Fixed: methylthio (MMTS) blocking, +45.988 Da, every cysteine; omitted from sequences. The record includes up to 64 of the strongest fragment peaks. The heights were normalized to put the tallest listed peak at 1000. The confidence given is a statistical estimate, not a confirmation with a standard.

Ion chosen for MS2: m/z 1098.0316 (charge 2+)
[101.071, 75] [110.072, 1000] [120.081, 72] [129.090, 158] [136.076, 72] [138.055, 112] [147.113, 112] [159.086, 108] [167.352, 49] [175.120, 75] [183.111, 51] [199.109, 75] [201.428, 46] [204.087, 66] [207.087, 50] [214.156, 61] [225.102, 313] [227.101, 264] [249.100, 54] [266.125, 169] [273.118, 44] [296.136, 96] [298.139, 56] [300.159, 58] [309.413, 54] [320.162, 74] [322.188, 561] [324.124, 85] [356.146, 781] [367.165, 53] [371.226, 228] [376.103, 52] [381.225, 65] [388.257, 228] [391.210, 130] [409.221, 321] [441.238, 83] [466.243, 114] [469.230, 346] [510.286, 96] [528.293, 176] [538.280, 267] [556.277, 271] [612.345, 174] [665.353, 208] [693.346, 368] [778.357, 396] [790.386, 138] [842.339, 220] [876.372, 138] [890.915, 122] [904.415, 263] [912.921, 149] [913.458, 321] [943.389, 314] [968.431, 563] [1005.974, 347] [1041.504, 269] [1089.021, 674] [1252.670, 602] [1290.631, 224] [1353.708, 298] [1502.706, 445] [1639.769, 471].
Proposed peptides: {"IAHSFHCTPIEGMLSHQLK": "very high"}
PTMs: only the fixed ones
Elemental formula: C96H151N27O26S3
Mass error: +0.0 ppm
Intensity explained: 63%
Bond coverage: 12 of 18
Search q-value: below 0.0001
Protein match: Proliferation-associated protein 2G4 (PA2G4, A0A1D5P7C6)
Organism: Gallus gallus
Observed mass: 2194.049 Da
Order not shown by the fragments: P9-L14, S15-H16
Peaks accounted for: 101.071: imm Q, 110.072: imm H, 120.081: imm F, 147.113: y1, 199.109: int(TP), 266.125: int(HQ), 296.136: int(AHS), 322.188: b3, 371.226: y3-NH3, 381.225: a4, 388.257: y3, 391.210: b4-H2O, 409.221: b4, 466.243: int(LSHQ), 538.280: b5-H2O, 612.345: y5, 665.353: a6, 693.346: b6, 842.339: b7, 904.415: b16++, 943.389: b8, 968.431: b17++, 1005.974: y17++, 1041.504: y18++, 1089.021: p-H2O++, 1252.670: y11, 1353.708: y12, 1502.706: y13, 1639.769: y14

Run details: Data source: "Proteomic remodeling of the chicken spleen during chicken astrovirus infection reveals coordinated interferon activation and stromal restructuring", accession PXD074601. The analysed material came from Gallus gallus. Sample details: strain: specific-pathogen-free White Leghorn; material: spleen; time: 4 days post-infection. Digestion enzyme: trypsin. Spectrometer: Q Exactive.